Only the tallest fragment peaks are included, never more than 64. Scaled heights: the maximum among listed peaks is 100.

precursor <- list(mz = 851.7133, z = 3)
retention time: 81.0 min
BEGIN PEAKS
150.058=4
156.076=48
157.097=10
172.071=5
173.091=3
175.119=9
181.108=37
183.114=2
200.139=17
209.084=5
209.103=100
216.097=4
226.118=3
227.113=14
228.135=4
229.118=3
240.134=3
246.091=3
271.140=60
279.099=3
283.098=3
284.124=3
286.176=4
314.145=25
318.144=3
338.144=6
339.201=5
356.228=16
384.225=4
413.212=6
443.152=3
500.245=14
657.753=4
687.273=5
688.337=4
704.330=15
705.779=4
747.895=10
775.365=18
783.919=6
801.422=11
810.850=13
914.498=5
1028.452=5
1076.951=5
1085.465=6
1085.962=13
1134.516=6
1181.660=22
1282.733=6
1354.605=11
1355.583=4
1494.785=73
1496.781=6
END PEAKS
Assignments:
156.076,y1
227.113,y2
314.145,y3
413.212,y4
500.245,y5
704.330,y7
775.365,y8
1134.516,y12
1354.605,y14
810.850,y16^2
1085.465,y21^2
157.097,b2
271.140,b3
384.225,b4
209.103,y2-H2O
1076.951,y21-NH3^2
356.228,a4
338.144,int(EAH)
1085.962,y21^2 M+1
Top candidate: VGNIDYAEAHEGYSGNTAGFSVSAH (almost certain, 99%)
Modifications: none | Molecular formula: C110H157N31O40 | Explained intensity: 57% | Bond coverage: 13 of 24 | From protein: ATP-dependent zinc metalloprotease FtsH (ftsH, Q5LNU8) | Protein positions: 517-541 | Protein's organism: Ruegeria pomeroyi | Precursor neutral mass: 2552.118 Da | Stretches of unproven order: V1-G2, D5-A9, H10-E11, G12-Y13, S14-T17, G19-F20

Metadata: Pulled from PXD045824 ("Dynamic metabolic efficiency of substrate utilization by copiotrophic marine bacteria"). The study covers Alteromonas macleodii and Ruegeria pomeroyi DSS-3. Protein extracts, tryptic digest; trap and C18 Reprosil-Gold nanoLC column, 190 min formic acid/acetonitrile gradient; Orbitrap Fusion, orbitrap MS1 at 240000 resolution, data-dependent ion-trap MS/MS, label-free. The sample: strain: DSS-3; material: cells; medium: acetate. Digest: trypsin. Measured on Orbitrap Fusion.